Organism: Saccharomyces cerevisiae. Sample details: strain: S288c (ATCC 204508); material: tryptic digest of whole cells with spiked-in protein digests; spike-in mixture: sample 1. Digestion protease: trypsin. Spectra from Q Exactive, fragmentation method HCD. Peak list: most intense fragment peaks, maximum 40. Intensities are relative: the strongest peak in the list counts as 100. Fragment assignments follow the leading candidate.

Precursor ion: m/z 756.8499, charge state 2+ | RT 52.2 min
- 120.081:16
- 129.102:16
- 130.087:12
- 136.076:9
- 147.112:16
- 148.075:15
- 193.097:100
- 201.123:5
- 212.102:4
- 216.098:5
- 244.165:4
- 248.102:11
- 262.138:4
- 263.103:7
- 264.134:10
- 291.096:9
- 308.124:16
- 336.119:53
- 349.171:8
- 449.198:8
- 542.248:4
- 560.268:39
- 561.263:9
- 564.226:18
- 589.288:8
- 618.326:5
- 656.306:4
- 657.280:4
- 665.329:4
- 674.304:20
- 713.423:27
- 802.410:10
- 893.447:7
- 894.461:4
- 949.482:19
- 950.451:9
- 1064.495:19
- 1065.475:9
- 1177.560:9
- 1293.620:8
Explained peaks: 147.112 [y1], 262.138 [y2], 349.171 [y3], 560.268 [y5], 674.304 [y6], 802.410 [y7], 949.482 [y8], 1064.495 [y9], 1177.560 [y10], 589.288 [y10^2], 336.119 [b2], 449.198 [b3], 564.226 [b4], 129.102 [y1-H2O], 130.087 [y1-NH3], 542.248 [y5-H2O], 656.306 [y6-H2O], 657.280 [y6-NH3], 193.097 [a1], 308.124 [a2], 212.102 [internal NP], 263.103 [internal DF], 120.081 [Imm-F], 136.076 [Imm-Y]
Assignment: (cam)-YDLDFKNPNSDK (75%)